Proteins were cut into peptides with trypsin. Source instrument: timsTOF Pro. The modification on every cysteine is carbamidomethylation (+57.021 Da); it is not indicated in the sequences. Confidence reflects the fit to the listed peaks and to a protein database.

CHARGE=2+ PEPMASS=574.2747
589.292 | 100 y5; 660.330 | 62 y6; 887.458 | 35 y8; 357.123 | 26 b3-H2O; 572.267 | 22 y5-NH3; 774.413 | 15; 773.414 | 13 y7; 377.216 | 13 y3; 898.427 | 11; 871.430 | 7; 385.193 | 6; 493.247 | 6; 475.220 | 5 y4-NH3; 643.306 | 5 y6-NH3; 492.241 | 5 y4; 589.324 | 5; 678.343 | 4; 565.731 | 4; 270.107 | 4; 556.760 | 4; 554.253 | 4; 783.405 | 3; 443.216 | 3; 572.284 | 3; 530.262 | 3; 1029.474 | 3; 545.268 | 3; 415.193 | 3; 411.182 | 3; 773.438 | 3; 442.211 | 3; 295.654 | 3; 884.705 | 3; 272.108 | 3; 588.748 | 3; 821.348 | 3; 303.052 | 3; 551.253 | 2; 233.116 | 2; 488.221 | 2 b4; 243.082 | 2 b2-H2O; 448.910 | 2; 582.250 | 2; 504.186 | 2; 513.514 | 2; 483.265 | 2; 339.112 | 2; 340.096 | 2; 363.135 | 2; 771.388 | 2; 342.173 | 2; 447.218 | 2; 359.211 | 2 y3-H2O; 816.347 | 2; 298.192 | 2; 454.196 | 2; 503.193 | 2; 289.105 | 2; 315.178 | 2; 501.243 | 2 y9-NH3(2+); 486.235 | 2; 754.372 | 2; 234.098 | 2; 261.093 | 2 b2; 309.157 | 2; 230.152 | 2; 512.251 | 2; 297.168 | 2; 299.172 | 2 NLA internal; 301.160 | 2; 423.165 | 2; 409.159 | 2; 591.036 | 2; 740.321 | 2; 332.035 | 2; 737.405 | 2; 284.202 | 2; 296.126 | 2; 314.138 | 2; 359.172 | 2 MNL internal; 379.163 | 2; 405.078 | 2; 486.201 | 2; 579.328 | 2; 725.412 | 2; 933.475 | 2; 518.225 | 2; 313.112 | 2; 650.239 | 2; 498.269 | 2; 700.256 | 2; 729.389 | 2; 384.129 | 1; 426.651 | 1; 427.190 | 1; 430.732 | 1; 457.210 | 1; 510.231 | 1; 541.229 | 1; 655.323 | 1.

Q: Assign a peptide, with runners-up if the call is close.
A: EMNLAPDTTR
Conf.: 99%
Lower-ranked matches: none in contention

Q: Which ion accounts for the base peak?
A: Ion: y5. m/z: 589.292. Corresponds to the last 5 residues (PDTTR), charge 1+.

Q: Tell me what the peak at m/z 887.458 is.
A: Ion y8 is the peak at m/z 887.458: the last 8 residues (NLAPDTTR), charge 1+.